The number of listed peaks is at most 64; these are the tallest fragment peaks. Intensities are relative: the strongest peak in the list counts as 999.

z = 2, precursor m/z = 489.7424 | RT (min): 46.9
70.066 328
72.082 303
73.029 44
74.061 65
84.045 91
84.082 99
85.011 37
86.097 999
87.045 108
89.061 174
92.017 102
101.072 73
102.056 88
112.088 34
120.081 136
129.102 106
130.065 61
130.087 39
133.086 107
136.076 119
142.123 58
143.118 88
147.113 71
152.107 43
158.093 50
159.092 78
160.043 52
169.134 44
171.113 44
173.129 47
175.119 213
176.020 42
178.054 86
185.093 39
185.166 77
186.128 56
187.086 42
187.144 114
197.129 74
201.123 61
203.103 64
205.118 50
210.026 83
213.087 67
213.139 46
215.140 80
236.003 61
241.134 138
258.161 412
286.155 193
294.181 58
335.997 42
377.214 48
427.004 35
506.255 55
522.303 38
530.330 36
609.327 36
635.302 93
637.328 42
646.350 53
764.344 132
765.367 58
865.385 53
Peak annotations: 74.061 immonium T; 84.045 immonium E-18; 86.097 immonium L/I; 102.056 immonium E; 112.088 immonium R-17; 158.093 y1-17; 175.119 y1; 187.144 a2; 197.129 b2-18; 215.140 b2; 258.161 y2-18; 377.214 y3; 506.255 y4; 635.302 y5; 764.344 y6; 865.385 y7
Match: LTEEETTR
Assignment confidence: high, 99%
Lower-ranked matches: n/a
Modifications: none; Monoisotopic mass: 977.4666 Da; Mass error: +3.8 ppm; Intensity explained: 40%; Bond coverage: 6 of 7; Source protein: ATP-dependent Clp protease ATP-binding subunit ClpC1 (clpC1, A0R574); Organism: Mycolicibacterium smegmatis; Precursor neutral mass: 977.470 Da; Residues the ladder does not order: none

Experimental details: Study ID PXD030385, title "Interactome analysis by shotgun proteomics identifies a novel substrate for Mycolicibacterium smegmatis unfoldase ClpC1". Sample: Mycolicibacterium smegmatis MC2 155. Recorded for this sample: strain: MC2155; treatment: anti-FLAG co-immunoprecipitation. The digest was prepared with trypsin. Analysis was carried out on Q Exactive.